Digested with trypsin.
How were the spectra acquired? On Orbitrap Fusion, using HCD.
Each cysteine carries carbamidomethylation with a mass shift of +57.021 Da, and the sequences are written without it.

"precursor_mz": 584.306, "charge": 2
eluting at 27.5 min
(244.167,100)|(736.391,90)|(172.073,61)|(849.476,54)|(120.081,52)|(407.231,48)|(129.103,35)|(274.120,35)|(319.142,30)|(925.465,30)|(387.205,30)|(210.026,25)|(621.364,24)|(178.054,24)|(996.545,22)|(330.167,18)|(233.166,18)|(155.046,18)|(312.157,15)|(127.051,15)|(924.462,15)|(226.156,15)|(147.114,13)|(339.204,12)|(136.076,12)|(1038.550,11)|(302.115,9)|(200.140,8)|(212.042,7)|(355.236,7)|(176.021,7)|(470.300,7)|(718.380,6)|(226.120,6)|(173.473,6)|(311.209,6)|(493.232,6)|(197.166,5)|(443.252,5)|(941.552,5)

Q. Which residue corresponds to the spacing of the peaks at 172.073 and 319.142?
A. The residue mass of phenylalanine (F) is 147.068, which matches the gap of 147.069.

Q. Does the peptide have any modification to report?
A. Negative.

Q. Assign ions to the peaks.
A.
  147.114 y1 +K
  244.167 y2 +P
  407.231 y3 +Y
  621.364 y5 +TI
  736.391 y6 +D
  849.476 y7 +L
  996.545 y8 +F
  172.073 b2 +GN
  319.142 b3 +F
  129.103 y1-H2O
  226.156 y2-H2O
  718.380 y6-H2O
  155.046 b2-NH3
  302.115 b3-NH3
  312.157 int LDT-H2O
  330.167 int LDT
  443.252 int LDTI
  493.232 int DTIY
  120.081 imm F
  136.076 imm Y

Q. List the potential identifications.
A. GNFLDTIYPK
Conf.: very strong

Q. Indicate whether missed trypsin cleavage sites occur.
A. Zero missed sites.

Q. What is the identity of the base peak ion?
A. What appears at m/z 244.167 is y2, namely the last 2 residues (PK), charge 1+.

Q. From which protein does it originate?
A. Uncharacterized protein (KsCSTR_45830, Q1PWG1, Kuenenia stuttgartiensis), residues 99 to 108 (shared; other genes: 1).

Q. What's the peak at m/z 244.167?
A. The ion at m/z 244.167 is y2, corresponding to the last 2 residues (PK), charge 1+.